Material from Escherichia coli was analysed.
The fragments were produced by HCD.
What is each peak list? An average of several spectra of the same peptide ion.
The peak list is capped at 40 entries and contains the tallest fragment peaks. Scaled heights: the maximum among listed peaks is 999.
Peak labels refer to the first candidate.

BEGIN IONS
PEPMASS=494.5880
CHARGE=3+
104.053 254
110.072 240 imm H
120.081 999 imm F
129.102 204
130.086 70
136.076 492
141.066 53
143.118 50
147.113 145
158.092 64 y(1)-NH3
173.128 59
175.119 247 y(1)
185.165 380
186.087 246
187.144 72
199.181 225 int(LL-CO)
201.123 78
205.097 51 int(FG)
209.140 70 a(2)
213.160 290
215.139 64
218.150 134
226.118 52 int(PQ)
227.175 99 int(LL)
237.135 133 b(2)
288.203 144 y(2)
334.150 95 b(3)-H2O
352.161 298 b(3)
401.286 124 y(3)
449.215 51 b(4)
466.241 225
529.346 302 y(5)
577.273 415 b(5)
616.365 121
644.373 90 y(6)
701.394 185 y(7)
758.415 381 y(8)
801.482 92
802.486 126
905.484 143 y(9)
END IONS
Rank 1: HVDPQFGGDGALLR
Confidence: 99%
Close rivals: none in contention
PTMs: none
Elemental formula: C65H100N20O20
Calculated monoisotopic mass: 1480.7423 Da
Cleavages seen: 11 of 13
Source protein: Maltodextrin glucosidase (malZ, P21517)
Position in protein: 218-231
Protein's organism: Escherichia coli